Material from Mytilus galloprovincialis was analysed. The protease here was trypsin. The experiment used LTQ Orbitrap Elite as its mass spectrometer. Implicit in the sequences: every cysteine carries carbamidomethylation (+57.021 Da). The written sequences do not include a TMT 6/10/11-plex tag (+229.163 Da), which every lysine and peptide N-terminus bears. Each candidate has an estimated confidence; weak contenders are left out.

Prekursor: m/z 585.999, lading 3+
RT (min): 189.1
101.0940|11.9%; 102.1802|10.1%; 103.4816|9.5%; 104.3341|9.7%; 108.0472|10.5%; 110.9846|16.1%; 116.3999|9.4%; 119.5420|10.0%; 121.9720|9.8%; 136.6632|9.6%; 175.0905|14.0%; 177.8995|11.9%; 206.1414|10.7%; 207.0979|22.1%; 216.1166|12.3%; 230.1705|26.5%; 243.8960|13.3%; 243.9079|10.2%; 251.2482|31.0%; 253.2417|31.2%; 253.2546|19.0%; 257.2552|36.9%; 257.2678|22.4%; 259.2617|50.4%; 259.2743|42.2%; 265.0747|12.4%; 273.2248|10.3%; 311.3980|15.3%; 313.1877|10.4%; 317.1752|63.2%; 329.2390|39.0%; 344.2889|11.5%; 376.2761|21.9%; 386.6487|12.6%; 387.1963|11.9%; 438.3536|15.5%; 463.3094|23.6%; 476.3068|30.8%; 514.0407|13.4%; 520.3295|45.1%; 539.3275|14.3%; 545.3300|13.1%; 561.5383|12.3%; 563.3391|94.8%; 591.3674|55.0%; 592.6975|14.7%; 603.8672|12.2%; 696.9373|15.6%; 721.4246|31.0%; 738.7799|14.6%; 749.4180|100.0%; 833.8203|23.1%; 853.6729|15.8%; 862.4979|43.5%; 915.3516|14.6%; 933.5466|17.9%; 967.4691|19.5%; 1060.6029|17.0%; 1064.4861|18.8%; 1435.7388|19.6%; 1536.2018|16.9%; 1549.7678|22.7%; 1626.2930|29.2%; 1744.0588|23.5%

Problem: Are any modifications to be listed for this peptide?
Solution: No, none.

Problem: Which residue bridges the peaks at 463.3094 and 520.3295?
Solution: It works out to 57.0201, which fits glycine (G) (residue mass 57.0215).

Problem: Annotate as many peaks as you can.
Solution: 230.1705 is cleaved tag | 329.2390 is b(1) | 376.2761 is y(1) | 463.3094 is y(2) | 476.3068 is b(2) | 520.3295 is y(3) | 545.3300 is b(3)-H2O | 563.3391 is b(3) | 591.3674 is y(4) | 721.4246 is a(4) | 749.4180 is b(4) | 862.4979 is b(5) | 933.5466 is b(6)

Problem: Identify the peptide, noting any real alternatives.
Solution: VFSWLATMAGSK (prob. 99%)

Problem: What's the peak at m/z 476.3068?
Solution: The peak at m/z 476.3068 is b(2): the first 2 residues (VF), charge 1+.

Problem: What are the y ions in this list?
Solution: y1, y2, y3 and y4.

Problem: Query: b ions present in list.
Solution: b1, b2, b3, b4, b5 and b6.

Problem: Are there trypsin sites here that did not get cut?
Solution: No, none.